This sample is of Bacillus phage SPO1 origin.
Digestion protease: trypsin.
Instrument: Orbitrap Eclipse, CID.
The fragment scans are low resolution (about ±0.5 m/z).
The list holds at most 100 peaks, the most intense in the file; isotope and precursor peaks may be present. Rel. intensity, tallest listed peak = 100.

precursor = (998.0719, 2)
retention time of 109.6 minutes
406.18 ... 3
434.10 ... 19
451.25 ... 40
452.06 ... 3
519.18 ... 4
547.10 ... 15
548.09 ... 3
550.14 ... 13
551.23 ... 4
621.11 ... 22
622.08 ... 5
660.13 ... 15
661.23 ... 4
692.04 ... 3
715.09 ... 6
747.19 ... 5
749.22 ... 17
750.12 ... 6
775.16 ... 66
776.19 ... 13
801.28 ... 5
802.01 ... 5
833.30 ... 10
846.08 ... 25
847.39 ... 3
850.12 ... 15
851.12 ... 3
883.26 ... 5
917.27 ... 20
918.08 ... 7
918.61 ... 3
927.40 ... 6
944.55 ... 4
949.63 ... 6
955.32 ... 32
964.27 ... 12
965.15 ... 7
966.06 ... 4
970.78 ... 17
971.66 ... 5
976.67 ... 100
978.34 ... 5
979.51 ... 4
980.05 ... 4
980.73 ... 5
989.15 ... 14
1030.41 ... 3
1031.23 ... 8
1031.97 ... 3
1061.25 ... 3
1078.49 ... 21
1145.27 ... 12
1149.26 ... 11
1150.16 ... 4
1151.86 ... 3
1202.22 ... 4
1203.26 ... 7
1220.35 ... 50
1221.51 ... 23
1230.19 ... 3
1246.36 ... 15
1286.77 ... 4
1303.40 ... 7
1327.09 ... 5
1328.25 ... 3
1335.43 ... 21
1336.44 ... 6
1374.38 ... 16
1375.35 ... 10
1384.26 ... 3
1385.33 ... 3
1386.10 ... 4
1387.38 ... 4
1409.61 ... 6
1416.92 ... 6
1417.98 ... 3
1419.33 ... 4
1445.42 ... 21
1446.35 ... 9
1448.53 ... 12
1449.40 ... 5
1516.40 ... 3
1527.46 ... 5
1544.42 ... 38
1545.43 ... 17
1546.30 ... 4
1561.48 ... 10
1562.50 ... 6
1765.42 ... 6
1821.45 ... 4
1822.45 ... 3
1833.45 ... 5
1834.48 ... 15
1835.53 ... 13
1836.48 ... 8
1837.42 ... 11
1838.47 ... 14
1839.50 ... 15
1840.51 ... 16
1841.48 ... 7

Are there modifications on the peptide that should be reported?
Yes. What should be reported: a TMTpro tag on the N-terminus and a TMTpro tag on K14.

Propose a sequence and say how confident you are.
1. [TMTpro]-EILDAANNTGAAVK[TMTpro] [99%]

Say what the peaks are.
  434.10 b1+ or y1-NH3+
  451.25 y1+
  452.06 y1+ isotope
  519.18 a2+
  547.10 b2+
  548.09 b2+ isotope
  550.14 y2+
  551.23 y2+ isotope
  621.11 y3+
  622.08 y3+ isotope
  660.13 b3+
  661.23 b3+ isotope
  692.04 y4+
  747.19 a4+
  749.22 y5+
  750.12 y5+ isotope
  775.16 b4+
  776.19 b4+ isotope
  833.30 y6-NH3+
  846.08 b5+
  850.12 y6+
  851.12 y6+ isotope
  917.27 b6+
  918.08 b6+ isotope
  964.27 y7+
  965.15 y7+ isotope
  1031.23 b7+
  1061.25 y8-NH3+
  1078.49 y8+
  1145.27 b8+
  1149.26 y9+
  1150.16 y9+ isotope
  1220.35 y10+
  1221.51 y10+ isotope
  1246.36 b9+
  1303.40 b10+
  1335.43 y11+
  1336.44 y11+ isotope
  1374.38 b11+
  1375.35 b11+ isotope
  1445.42 b12+
  1446.35 b12+ isotope
  1448.53 y12+
  1449.40 y12+ isotope
  1527.46 b13-NH3+
  1544.42 b13+
  1545.43 b13+ isotope
  1561.48 y13+
  1562.50 y13+ isotope

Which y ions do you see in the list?
y1, y2, y3, y4, y5, y6, y7, y8, y9, y10, y11, y12 and y13.